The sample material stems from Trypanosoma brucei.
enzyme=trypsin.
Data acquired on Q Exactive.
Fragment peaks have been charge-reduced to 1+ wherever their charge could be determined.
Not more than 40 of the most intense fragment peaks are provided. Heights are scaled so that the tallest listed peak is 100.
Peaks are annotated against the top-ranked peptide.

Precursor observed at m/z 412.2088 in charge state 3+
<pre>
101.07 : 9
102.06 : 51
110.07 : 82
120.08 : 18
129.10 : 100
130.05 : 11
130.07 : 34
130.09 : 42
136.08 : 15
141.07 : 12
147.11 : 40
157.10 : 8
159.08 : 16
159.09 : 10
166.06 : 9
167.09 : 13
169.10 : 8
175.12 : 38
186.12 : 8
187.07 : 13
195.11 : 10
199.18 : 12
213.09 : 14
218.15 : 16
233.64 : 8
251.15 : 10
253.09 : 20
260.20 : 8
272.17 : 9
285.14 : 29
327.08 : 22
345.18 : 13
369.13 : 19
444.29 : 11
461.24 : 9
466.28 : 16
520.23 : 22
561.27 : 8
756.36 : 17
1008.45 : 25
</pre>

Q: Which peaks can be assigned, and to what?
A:
- 110.07: Imm-H
- 175.12: y1
- 199.18: a2
- 520.23: y4
- 561.27: y9(2+)
- 756.36: y6
- 1008.45: y8

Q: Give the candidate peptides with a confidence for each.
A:
  LLHDHVNAC[Carbamidomethyl]R: high